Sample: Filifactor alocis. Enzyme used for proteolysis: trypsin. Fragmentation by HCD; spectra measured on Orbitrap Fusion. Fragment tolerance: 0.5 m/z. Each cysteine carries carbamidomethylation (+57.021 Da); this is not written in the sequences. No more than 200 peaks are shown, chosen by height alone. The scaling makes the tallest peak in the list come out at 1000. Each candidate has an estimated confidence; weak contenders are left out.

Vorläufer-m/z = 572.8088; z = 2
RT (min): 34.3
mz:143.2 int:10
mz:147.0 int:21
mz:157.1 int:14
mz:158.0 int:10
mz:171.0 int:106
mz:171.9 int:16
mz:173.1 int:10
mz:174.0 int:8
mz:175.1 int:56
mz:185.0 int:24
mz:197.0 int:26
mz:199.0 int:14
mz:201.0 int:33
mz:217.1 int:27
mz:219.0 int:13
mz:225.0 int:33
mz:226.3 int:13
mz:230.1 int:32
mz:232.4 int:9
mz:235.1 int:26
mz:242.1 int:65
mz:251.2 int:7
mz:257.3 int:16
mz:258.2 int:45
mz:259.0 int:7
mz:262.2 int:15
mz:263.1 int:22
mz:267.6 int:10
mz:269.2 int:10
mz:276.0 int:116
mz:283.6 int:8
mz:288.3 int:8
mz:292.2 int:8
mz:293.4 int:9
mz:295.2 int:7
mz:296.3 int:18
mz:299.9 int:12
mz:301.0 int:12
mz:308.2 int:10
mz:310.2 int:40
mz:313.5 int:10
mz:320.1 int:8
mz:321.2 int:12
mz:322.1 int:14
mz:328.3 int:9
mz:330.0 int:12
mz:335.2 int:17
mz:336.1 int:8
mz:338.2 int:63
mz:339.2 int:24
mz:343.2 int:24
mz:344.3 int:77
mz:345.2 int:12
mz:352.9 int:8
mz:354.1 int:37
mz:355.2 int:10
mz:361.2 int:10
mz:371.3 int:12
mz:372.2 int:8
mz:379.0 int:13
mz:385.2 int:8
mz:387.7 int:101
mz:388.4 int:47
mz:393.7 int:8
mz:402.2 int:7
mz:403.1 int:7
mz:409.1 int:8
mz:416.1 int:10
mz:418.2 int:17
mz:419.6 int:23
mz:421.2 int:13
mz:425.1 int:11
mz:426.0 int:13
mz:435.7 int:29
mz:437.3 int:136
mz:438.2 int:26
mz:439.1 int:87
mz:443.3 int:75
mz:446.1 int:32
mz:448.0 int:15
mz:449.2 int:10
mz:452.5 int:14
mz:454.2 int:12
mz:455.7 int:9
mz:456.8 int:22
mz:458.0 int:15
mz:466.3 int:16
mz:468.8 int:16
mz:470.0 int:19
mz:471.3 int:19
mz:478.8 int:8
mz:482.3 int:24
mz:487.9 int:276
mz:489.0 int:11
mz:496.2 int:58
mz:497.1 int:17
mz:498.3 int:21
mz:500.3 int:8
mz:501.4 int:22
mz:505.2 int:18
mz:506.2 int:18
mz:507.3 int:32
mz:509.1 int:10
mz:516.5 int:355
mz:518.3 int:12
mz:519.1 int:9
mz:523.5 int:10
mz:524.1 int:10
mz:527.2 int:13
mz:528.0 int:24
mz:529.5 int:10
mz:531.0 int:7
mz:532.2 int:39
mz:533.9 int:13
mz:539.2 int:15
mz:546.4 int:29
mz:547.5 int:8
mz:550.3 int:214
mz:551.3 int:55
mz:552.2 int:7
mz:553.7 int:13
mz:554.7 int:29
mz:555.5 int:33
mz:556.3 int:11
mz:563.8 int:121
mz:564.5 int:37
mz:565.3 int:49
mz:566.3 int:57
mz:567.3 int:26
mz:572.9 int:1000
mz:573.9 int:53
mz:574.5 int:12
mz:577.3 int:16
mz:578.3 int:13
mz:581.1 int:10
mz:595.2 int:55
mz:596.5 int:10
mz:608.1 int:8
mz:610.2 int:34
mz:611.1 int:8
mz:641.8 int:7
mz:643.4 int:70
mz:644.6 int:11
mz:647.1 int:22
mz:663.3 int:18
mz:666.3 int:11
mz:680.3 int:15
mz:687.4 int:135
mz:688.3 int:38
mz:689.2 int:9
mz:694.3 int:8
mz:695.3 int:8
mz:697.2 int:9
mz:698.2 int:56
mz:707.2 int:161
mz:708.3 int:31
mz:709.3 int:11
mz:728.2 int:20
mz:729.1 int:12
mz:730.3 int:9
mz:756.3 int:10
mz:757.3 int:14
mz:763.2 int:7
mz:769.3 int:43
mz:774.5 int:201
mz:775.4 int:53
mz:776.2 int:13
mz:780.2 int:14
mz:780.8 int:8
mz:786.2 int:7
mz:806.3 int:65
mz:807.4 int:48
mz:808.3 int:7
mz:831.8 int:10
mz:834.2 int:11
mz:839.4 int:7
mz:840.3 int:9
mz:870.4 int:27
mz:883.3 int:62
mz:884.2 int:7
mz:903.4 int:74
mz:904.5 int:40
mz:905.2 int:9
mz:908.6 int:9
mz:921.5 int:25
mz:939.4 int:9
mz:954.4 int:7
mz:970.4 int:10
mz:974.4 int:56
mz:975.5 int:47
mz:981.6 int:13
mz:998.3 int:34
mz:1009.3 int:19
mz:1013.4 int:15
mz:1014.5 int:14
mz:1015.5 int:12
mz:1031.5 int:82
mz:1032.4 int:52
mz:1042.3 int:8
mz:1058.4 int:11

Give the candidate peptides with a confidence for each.
LGAESHIVYR - 99%

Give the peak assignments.
171.0 -> b2; 175.1 -> y1; 242.1 -> b3; 338.2 -> y2; 344.3 -> y5(2+); 387.7 -> y6(2+); 437.3 -> y3; 438.2 -> y3 13C; 487.9 -> y8(2+); 516.5 -> y9(2+); 532.2 -> y4-H2O; 550.3 -> y4; 551.3 -> y4 13C; 563.8 -> precursor-H2O(2+); 595.2 -> b6; 687.4 -> y5; 688.3 -> y5 13C; 774.5 -> y6; 775.4 -> y6 13C; 903.4 -> y7; 904.5 -> y7 13C; 970.4 -> b9; 974.4 -> y8; 1031.5 -> y9; 1032.4 -> y9 13C

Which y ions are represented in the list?
y1, y2, y3, y4, y5, y6, y7, y8 and y9.

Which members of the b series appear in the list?
b2, b3, b6 and b9.

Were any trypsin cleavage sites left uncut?
Missed cleavages: none.